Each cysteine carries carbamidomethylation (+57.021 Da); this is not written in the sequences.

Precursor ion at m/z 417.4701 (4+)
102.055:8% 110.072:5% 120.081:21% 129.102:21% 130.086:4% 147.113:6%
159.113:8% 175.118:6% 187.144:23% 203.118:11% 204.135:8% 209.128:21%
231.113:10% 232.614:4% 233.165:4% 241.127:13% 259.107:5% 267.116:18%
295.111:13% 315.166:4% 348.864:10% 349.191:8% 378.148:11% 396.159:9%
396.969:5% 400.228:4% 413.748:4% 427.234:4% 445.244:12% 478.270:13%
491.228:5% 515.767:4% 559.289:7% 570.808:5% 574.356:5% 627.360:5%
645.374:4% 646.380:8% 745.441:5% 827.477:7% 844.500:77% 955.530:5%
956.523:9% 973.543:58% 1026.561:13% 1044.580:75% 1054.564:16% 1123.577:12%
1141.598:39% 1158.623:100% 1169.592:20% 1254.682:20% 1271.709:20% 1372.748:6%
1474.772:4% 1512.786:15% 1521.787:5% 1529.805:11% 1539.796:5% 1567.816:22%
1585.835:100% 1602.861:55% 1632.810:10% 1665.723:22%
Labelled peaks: y1 (147.113), y2 (204.135), y7 (844.500), y8 (973.543), y9 (1044.580), y9+++ (348.864), y10 (1158.623), y11 (1271.709), y12 (1372.748), b2 (295.111), b3 (396.159), y1-H2O (129.102), y1-NH3 (130.086), y3-NH3 (315.166), y7-NH3 (827.477), y7-H2O++ (413.748), y8-H2O (955.530), y8-NH3 (956.523), y8-H2O++ (478.270), y9-H2O (1026.561), y10-NH3 (1141.598), y10-H2O++ (570.808), y11-NH3 (1254.682), b2-CH4SO (231.113), b3-H2O (378.148), b4-CH4SO (445.244), b4-H2O (491.228), b5-CH4SO (559.289), a2 (267.116), E immonium (102.055), F immonium (120.081)
Sequences that fit:
  M[Oxidation]FTINAEVRKEQGK, 0.99
PTMs: oxidation on M1 | Calculated mass: 1665.8508 Da | Precursor error: +0.3 ppm | Intensity explained: 58% | Cleavages seen: 8 of 13 | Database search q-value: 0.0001 | Protein: Large ribosomal subunit protein bL25 (rplY, Q8XE69) | Protein positions: 1-14 | Observed mass: 1665.851 Da | Order taken from the database: M1-F2, V8-Q12

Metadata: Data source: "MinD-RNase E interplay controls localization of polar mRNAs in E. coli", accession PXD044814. The sample comes from Escherichia coli. The digest was prepared with trypsin. Instrument: Q Exactive Plus. Fragments with a clear isotope pattern were recalculated as singly charged ions.